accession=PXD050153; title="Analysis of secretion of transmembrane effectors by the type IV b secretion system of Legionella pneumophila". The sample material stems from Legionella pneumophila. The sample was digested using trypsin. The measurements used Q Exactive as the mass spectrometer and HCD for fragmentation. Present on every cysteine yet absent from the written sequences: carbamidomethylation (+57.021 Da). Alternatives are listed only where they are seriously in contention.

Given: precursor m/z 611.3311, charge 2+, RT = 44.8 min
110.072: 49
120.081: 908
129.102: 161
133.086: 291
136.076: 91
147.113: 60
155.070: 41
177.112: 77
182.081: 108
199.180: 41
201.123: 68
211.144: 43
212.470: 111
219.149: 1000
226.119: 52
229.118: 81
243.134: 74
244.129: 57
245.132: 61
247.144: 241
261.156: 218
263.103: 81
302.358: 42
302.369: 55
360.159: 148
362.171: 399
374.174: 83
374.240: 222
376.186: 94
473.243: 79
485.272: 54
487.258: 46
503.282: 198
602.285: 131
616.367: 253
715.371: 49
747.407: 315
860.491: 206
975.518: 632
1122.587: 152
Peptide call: VFDLMLELNK
Confidence: 99%
Chemical formula: C56H92N12O16S; Theoretical neutral mass: 1220.6475 Da; Share of listed intensity explained: 83%; Bond coverage: 9 of 9; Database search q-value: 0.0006; From protein: Lipoprotein-releasing system ATP-binding protein LolD (lolD, Q5ZT78); Organism: Legionella pneumophila; Residues whose order the peaks leave open: none
Fragment ions:
| m/z | ion |
|---|---|
| 219.149 | a2 |
| 120.081 | imm. F |
| 975.518 | y8 |
| 362.171 | b3 |
| 747.407 | y6 |
| 616.367 | y5 |
| 247.144 | b2 |
| 374.240 | y3 |
| 261.156 | y2 |
| 860.491 | y7 |
| 503.282 | y4 |
| 129.102 | y1-H2O |
| 1122.587 | y9 |
| 360.159 | int. DLM |
| 376.186 | int. FDL |
| 374.174 | int. MLE |
| 263.103 | int. FD |
| 229.118 | int. DL |
| 473.243 | int. DLML |
| 243.134 | int. LE |
| 201.123 | int. DL-CO |
| 245.132 | int. LM |
| 147.113 | y1 |
| 244.129 | y2-NH3 |
| 485.272 | y4-H2O |
| 487.258 | int. LMLE |